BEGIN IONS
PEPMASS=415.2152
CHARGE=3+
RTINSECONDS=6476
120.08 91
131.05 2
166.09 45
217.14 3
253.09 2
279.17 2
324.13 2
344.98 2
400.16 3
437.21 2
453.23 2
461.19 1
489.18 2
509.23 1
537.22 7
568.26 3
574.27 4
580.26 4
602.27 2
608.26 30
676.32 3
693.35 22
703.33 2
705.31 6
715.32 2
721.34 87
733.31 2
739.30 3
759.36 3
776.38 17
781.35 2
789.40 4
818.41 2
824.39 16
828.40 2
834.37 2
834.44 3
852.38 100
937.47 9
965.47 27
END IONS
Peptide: FHDHALMIIF
Chance of being right: 99%
PTMs: none
Error: +1.5 ppm
Bonds covered: 7 of 9
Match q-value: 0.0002
Source protein: Cytochrome c oxidase subunit 2 (MT-CO2, P00403)
Protein's organism: Homo sapiens
Order taken from the database: F1-D3
Ion assignments: y1 = 166.09; y2 = 279.17; b3 = 400.16; b4 = 537.22; b5 = 608.26; b6 = 721.34; b7 = 852.38; b8 = 965.47; b6-18 = 703.33; b7-18 = 834.37; a4 = 509.23; a5 = 580.26; a6 = 693.35; a7 = 824.39; a8 = 937.47; int HD = 253.09; int DHA = 324.13; int DHAL = 437.21; int HALM = 453.23; int HDHA = 461.19; imm(F) = 120.08

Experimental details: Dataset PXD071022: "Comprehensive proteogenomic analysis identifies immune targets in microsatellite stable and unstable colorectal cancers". organism=Homo sapiens. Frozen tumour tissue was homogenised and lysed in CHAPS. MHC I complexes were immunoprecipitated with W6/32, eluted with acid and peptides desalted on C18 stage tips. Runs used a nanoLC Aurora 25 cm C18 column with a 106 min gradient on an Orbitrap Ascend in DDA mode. The sample: material: primary tumor tissue (colon); clinical group: colorectal adenocarcinoma; extract: HLA class I peptides (W6/32 immunoprecipitation). Sample preparation did not include digestion with a protease. The peptides were measured on Orbitrap Ascend.